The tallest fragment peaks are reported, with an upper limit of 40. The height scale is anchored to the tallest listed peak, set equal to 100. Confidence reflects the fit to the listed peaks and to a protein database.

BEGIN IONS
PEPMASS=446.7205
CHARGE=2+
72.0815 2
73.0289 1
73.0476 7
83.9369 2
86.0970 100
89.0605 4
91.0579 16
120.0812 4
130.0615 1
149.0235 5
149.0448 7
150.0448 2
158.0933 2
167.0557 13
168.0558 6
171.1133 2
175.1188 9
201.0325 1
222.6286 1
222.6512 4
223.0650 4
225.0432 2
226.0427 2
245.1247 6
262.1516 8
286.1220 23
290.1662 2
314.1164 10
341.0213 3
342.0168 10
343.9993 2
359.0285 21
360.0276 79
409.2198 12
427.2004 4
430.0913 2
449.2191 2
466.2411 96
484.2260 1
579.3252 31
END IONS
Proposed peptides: {"C(+39.99)GILGFSR": "moderate"}
Measured neutral mass: 891.426 Da
Peak assignments:
m/z 86.0970: L/I immonium
m/z 466.2411: y4
m/z 579.3252: y5
m/z 286.1220: a3
m/z 409.2198: y3
m/z 314.1164: b3
m/z 175.1188: y1
m/z 262.1516: y2
m/z 245.1247: y2-NH3
m/z 120.0812: F immonium
m/z 427.2004: b4
m/z 171.1133: int GI
m/z 449.2191: y4-NH3
m/z 290.1662: y5^2
m/z 158.0933: y1-NH3
m/z 484.2260: b5
m/z 201.0325: b2

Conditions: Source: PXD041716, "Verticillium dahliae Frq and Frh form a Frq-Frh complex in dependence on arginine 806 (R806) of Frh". The origin of the sample is Verticillium dahliae JR2. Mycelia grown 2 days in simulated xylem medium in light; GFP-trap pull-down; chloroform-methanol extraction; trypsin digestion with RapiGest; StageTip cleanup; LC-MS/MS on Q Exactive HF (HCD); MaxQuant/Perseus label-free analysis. Experimental condition: strain: JR2; material: mycelium; medium: simulated xylem medium; time: 2 days; extract: GFP pull-down eluate. The protease here was trypsin. Instrument | Q Exactive HF. Where isotope peaks gave a fragment's charge, it was converted to its singly charged m/z.